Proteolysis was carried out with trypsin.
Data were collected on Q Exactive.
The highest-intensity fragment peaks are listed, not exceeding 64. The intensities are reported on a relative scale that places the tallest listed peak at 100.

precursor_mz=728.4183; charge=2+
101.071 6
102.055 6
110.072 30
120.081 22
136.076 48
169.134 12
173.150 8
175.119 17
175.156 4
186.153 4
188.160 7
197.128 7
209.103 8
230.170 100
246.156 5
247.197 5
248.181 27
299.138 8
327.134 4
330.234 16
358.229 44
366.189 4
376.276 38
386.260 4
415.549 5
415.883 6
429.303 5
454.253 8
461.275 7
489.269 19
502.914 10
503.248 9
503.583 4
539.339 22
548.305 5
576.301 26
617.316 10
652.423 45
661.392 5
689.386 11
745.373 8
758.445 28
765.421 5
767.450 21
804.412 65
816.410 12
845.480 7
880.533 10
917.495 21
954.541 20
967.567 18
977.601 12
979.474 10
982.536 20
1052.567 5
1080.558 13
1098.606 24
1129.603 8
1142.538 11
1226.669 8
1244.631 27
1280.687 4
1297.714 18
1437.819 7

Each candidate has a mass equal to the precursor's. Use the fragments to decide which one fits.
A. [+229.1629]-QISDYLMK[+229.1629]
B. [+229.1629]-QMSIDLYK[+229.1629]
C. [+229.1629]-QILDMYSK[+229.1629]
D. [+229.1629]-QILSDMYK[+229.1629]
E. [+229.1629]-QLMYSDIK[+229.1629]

[+229.1629]-QMSIDLYK[+229.1629], listed as B.

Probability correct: 99%
Fragment matches: {"376.276": "y1 +K[+229.1629]", "539.339": "y2 +Y", "652.423": "y3 +L", "767.450": "y4 +D", "880.533": "y5 +I", "967.567": "y6 +S", "1098.606": "y7 +M", "358.229": "b1 +[+229.1629]-Q", "489.269": "b2 +M", "576.301": "b3 +S", "689.386": "b4 +I", "804.412": "b5 +D", "917.495": "b6 +L", "1080.558": "b7 +Y", "330.234": "a1", "461.275": "a2", "548.305": "a3", "661.392": "a4", "1052.567": "a7", "101.071": "imm. Q", "136.076": "imm. Y", "230.170": "cleaved tag"}